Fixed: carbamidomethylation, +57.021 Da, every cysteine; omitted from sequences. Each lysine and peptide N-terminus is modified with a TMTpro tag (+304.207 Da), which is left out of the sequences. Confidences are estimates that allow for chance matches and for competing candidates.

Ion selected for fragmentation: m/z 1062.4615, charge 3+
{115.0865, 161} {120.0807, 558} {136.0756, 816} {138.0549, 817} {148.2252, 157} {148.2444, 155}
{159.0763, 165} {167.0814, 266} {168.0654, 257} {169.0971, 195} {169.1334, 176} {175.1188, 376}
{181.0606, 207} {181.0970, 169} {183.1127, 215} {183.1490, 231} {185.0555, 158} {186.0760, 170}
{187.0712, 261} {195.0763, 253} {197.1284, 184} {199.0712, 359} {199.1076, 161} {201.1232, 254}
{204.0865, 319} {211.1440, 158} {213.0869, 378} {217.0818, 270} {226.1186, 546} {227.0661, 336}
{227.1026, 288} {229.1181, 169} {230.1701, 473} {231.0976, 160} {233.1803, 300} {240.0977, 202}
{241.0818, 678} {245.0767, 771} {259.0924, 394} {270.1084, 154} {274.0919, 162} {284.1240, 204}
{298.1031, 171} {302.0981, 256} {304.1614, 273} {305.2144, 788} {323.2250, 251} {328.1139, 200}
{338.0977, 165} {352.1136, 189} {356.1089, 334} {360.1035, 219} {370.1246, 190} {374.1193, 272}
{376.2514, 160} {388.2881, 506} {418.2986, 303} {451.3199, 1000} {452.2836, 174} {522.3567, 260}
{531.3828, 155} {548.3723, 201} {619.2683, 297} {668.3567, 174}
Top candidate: ALVADEPEDLDT[Phospho]EDEGLIS[Phospho]FEEER
Reliability: weak
Also possible: LCHEGDCGPCSRTSVISCRCS[Phospho]FR - very weak
The evidence is split between these peptides.
Peak labels (first sequence): {"305.2144": "intact tag", "120.0807": "imm(F)", "175.1188": "y1", "304.1614": "y2", "376.2514": "b1"}

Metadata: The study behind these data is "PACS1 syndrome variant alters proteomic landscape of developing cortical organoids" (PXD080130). Species sampled: Homo sapiens. Organoids were sonicated and digested with trypsin on S-Traps, then labelled in five TMTpro 16-plexes with a pooled reference channel. Peptides were split for high-pH reverse-phase fractionation (8 fractions) and Fe-NTA phosphopeptide enrichment (5 fractions), then analysed on an Orbitrap Fusion Lumos. Sample details: material: cortical organoids. Proteolytic enzyme: trypsin. Fragmentation by HCD; spectra measured on Orbitrap Fusion Lumos.